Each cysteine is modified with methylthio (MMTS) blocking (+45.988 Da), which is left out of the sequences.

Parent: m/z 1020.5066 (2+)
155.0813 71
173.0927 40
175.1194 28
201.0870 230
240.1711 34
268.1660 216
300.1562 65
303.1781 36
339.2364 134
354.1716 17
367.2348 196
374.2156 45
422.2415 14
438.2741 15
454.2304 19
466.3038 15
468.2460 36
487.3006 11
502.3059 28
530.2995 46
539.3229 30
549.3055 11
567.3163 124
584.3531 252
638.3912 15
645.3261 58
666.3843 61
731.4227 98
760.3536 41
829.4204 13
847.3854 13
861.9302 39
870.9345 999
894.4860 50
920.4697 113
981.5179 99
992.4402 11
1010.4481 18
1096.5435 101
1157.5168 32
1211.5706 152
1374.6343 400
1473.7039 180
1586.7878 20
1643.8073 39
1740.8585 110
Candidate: AEVPGLVYDDSYFPLAQR (secure, 99%)
PTMs: none; Chemical formula: C94H138N22O29; Precursor mass error: -0.7 ppm; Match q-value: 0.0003; From protein: TFIIIC_sub6 domain-containing protein (HPBE_LOCUS10155, A0A183FQV5); Location: 74-91
Annotation: 155.08 = int PG, 173.09 = a2, 175.12 = y1, 201.09 = b2, 268.17 = int PGL, 300.16 = b3, 303.18 = y2, 367.23 = int VPGL, 374.22 = y3, 454.23 = b5, 487.30 = y4, 530.30 = int PGLVY, 539.32 = a6, 549.31 = b6-18, 567.32 = b6, 584.35 = y5, 638.39 = a7, 645.33 = int PGLVYD, 666.38 = b7, 731.42 = y6, 861.93 = y15-18^2+, 870.93 = y15^2+, 894.49 = y7, 920.47 = y16^2+, 981.52 = y8, 1096.54 = y9, 1211.57 = y10, 1374.63 = y11, 1473.70 = y12, 1586.79 = y13, 1643.81 = y14, 1740.86 = y15

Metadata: The sample was obtained from Heligmosomoides polygyrus bakeri. Digested with trypsin. What were the spectra measured on? LTQ Orbitrap Elite.